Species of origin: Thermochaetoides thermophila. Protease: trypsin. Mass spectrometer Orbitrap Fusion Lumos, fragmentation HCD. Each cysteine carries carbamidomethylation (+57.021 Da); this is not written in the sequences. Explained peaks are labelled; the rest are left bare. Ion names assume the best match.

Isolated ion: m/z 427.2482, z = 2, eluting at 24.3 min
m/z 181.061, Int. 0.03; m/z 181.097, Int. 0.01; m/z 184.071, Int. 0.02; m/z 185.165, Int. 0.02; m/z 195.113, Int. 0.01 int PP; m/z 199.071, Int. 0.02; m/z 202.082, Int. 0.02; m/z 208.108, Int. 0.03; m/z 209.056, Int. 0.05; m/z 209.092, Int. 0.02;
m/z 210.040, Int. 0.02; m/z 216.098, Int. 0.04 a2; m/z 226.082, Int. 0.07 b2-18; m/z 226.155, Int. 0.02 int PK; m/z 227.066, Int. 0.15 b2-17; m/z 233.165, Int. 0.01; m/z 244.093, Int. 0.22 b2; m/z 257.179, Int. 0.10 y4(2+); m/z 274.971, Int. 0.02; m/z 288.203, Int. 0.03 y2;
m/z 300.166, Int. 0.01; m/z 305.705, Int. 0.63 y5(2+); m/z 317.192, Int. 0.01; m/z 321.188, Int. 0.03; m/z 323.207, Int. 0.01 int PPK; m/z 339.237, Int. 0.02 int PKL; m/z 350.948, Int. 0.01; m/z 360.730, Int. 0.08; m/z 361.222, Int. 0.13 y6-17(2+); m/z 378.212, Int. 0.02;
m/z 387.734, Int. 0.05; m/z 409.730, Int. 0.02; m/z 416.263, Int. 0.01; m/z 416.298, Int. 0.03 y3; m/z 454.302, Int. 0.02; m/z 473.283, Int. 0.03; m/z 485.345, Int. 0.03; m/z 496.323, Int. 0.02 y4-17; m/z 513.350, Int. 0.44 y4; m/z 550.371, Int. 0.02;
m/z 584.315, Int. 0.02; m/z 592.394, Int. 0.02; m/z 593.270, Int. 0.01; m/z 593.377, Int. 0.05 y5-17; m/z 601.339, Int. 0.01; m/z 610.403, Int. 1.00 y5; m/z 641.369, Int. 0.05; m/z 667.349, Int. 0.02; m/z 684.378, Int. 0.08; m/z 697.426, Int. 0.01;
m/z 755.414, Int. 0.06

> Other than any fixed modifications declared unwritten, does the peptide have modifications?
No modification to report.

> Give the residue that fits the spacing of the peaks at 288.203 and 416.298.
The distance between the peaks is 128.095, which fits the residue mass of lysine (K), 128.095.

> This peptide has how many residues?
The peptide has 7 residues.

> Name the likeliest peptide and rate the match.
{"DQPPKLR": "95%"}

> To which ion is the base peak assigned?
Peak m/z 610.403 -> y5: the last 5 residues (PPKLR), charge 1+.